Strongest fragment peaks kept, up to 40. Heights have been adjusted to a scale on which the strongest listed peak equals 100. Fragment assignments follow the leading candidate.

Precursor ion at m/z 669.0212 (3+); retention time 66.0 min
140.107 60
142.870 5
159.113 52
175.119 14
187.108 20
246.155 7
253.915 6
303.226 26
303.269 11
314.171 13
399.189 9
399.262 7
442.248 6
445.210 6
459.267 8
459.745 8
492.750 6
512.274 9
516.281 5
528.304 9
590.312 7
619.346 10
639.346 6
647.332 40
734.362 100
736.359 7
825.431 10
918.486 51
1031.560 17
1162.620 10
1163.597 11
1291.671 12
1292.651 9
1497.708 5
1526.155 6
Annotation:
- 159.113: a2
- 175.119: y1
- 187.108: b2
- 246.155: y2
- 314.171: int K(prop)E
- 399.189: b4-H2O
- 399.262: int TLK(prop)
- 442.248: y4-NH3
- 445.210: int K(prop)EM
- 459.267: y4
- 459.745: y8²⁺
- 512.274: b5-H2O
- 516.281: y9²⁺
- 528.304: int ETLK(prop)
- 590.312: y5
- 647.332: y6
- 734.362: y7
- 825.431: b7-H2O
- 918.486: y8
- 1031.560: y9
- 1162.620: y10
- 1291.671: y11
Match: SVETLK(prop)EMIK(prop)SGMNVAR
Estimated probability: 0.90
Not ruled out: none found
Modifications: propionylation on K6 and propionylation on K10 | Chemical formula: C85H149N23O28S2 | Intensity explained: 72% | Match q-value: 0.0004 | Observed mass: 2004.042 Da

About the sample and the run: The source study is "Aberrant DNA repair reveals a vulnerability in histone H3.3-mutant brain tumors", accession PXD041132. Source species: Homo sapiens. Conditions of this sample: run type: blank. Digestion was done with trypsin. Instrument and fragmentation method: Q Exactive HF, HCD.